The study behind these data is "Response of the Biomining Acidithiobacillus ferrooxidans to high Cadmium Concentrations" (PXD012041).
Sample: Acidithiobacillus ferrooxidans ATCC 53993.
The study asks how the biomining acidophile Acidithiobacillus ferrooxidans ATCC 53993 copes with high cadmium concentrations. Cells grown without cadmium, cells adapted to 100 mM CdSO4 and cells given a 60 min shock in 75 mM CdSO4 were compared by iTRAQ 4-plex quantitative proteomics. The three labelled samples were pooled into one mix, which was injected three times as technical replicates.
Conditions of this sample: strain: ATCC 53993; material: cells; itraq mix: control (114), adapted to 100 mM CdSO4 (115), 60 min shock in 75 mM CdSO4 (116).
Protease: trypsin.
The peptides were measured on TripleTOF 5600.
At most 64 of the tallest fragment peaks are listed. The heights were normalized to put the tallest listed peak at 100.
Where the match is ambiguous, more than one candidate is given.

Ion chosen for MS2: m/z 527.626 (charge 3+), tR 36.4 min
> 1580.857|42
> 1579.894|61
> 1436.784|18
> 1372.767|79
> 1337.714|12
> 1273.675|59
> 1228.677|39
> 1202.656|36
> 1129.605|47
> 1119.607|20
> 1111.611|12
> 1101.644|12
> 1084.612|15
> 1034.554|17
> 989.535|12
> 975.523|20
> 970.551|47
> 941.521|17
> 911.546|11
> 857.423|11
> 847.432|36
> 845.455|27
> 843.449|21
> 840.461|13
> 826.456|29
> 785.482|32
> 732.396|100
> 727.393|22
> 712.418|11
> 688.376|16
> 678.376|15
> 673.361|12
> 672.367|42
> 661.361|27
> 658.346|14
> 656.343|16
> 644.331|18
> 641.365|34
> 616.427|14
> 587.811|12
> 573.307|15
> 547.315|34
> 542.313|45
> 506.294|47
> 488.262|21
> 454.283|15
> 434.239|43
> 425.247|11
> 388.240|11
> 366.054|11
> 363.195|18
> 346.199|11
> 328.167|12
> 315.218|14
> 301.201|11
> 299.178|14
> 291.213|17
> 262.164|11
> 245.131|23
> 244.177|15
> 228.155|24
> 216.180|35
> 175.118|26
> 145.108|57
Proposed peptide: [iTRAQ4plex]-VAM[Oxidation]K[iTRAQ4plex]DANLATSR (99%)
Modified residues: an iTRAQ 4-plex tag on the N-terminus, oxidation on M3 and an iTRAQ 4-plex tag on K4 | Molecular formula: C60[13C]6H117N19[15N]2O21S | Intensity explained: 41% | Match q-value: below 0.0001 | Taxon: Acidithiobacillus ferrooxidans
Peak assignments: 145.108 is cleaved tag, 175.118 is y1, 216.180 is a1, 244.177 is b1, 315.218 is b2, 363.195 is y3, 425.247 is b5^2+, 434.239 is y4, 506.294 is precursor-CH4SO^3+, 547.315 is y5, 573.307 is int K[iTRAQ4plex]DAN, 644.331 is y6-NH3, 661.361 is y6, 732.396 is y7, 847.432 is y8, 970.551 is b7-CH4SO, 1034.554 is b7, 1119.607 is y9, 1202.656 is y10-CH4SO, 1337.714 is y11, 1580.857 is precursor